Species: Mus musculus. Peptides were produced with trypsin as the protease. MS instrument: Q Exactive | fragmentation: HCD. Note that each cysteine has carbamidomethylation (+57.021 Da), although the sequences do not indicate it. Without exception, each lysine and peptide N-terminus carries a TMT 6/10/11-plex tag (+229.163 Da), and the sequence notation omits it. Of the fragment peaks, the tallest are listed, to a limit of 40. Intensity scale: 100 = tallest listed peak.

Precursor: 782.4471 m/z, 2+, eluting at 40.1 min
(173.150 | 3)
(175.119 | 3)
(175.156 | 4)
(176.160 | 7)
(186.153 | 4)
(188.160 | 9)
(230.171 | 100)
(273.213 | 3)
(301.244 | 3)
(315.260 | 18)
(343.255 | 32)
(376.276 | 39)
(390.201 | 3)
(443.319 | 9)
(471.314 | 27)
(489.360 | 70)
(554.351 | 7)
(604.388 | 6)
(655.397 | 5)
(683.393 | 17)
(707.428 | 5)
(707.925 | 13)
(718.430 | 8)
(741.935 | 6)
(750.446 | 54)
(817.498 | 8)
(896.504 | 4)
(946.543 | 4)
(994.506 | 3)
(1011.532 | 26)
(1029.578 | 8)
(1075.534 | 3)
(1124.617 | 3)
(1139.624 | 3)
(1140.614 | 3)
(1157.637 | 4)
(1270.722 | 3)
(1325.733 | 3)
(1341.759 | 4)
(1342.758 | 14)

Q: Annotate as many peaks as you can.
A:
376.276: y1 +K
489.360: y2 +I
604.388: y3 +D
718.430: y4 +N
817.498: y5 +V
946.543: y6 +E
343.255: b1 +L
471.314: b2 +Q
1075.534: b7
1029.578: y7-CH4SO
1157.637: y8-CH4SO
554.351: b3-CH4SO
683.393: b4-CH4SO
896.504: b6-CH4SO
1011.532: b7-CH4SO
1124.617: b8-CH4SO
315.260: a1
443.319: a2
750.446: precursor-CH4SO^2+
230.171: cleaved tag

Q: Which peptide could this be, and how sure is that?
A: {"LQM(+15.99)EVNDIK": "99%"}

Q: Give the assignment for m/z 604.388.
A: The ion at m/z 604.388 is y3, corresponding to the last 3 residues (DIK), charge 1+.

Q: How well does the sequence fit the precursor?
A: We calculate m/z 782.4445, so the error is +3.4 ppm.

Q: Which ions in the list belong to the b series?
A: b1, b2 and b7.